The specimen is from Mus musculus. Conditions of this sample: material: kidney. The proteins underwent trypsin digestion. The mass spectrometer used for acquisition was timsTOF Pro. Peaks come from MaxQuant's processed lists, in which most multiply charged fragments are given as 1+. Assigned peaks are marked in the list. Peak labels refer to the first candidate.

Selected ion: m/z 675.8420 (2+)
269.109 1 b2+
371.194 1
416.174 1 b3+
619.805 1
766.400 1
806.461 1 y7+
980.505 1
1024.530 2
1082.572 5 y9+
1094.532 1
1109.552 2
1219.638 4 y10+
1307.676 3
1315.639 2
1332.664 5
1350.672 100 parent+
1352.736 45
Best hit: MHFESGSTLK[hydroxyisobutyryl]K
Confidence: unlikely
Also possible: MHFESGSTLKK[hydroxyisobutyryl] [unlikely]
Measured neutral mass: 1349.669 Da